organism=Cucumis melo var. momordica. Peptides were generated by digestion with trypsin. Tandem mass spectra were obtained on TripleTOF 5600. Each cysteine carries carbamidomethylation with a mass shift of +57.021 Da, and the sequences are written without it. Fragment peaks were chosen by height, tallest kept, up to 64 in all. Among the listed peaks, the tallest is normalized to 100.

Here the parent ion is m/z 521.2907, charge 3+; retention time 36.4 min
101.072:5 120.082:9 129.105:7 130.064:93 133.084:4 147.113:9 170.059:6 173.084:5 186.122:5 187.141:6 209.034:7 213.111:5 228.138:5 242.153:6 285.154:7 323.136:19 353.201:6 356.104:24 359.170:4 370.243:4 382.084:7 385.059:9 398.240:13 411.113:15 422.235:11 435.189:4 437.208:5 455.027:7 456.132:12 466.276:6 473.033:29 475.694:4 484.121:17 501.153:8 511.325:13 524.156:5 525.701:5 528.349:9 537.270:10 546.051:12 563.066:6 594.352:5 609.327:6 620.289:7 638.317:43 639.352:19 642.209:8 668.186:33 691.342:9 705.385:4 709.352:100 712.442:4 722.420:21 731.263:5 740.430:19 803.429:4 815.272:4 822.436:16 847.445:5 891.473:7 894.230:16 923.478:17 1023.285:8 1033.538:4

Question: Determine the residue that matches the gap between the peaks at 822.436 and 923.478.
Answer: Measured gap 101.042 versus residue mass 101.048: a match to threonine (T).

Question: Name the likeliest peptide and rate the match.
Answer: LGVQLQTIATDFQK
Probability: 99%
Alternatives: -

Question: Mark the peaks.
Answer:
| m/z | ion |
|---|---|
| 101.072 | imm(Q) |
| 120.082 | imm(F) |
| 147.113 | y1 |
| 285.154 | int(GVQ) |
| 370.243 | a4 |
| 398.240 | b4 |
| 422.235 | y3 |
| 435.189 | int(ATDF) |
| 511.325 | b5 |
| 537.270 | y4 |
| 638.317 | y5 |
| 691.342 | y6-H2O |
| 709.352 | y6 |
| 722.420 | b7-H2O |
| 740.430 | b7 |
| 822.436 | y7 |
| 923.478 | y8 |
| 1033.538 | y9-H2O |

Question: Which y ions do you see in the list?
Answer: y1, y3, y4, y5, y6, y7 and y8.

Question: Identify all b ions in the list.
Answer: b4, b5 and b7.

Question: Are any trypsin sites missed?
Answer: It has none.